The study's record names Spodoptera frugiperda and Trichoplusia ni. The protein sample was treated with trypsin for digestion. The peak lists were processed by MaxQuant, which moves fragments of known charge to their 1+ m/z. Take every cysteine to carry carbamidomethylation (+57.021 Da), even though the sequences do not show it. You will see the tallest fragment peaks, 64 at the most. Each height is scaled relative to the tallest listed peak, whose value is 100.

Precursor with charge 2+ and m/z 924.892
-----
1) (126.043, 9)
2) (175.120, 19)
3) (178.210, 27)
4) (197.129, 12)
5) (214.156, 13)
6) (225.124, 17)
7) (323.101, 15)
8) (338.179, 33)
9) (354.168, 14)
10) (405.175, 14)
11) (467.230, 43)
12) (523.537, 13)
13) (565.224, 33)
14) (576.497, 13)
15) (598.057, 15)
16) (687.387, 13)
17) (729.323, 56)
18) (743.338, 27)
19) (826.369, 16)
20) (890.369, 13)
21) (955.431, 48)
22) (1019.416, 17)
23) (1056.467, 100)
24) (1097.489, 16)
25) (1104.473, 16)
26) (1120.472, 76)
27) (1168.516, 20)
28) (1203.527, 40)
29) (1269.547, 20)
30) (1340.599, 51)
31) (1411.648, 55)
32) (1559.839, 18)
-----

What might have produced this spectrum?
(-17.03)-QLENNFTEM(+15.99)FEEYR (confidence 0.99)

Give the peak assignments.
  175.12 y1
  197.13 a2
  225.12 b2
  338.18 y2
  354.17 b3
  467.23 y3
  565.22 b5-NH3
  729.32 b6
  743.34 y5
  890.37 y6
  1019.42 y7
  1056.47 y8-CH4SO
  1120.47 y8